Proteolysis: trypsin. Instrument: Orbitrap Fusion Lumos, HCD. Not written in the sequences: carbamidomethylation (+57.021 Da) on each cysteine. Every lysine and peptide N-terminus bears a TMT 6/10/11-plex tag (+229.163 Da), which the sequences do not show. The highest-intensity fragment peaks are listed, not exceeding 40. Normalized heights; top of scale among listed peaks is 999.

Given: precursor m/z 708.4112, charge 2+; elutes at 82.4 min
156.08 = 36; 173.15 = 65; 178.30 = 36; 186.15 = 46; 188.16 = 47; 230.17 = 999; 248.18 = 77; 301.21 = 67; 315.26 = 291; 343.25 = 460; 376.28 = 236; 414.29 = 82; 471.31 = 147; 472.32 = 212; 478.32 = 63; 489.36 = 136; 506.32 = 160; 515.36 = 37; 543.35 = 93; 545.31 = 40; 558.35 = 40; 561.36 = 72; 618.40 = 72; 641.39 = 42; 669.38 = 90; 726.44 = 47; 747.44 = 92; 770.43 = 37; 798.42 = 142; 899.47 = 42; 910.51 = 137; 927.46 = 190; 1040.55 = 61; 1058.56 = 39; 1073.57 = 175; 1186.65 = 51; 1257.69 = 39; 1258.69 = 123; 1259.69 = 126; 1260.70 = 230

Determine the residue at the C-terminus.
Lysine, written K.

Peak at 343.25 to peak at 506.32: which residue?
The peaks are 163.07 apart, matching tyrosine (Y) with residue mass 163.06.

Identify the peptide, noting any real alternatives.
- LYYEELK | 99%

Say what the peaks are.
[(230.17, "intact tag"), (343.25, "b1"), (315.26, "a1"), (376.28, "y1"), (927.46, "b5"), (1073.57, "y6"), (506.32, "b2"), (798.42, "b4"), (910.51, "y5"), (489.36, "y2"), (747.44, "y4"), (669.38, "b3"), (618.40, "y3"), (478.32, "a2"), (1040.55, "b6"), (899.47, "a5"), (641.39, "a3"), (770.43, "a4")]

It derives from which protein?
Sulfotransferase 1B1 (Sult1b1, Q9QWG7), residues 192 to 198 (shared; other genes: 1).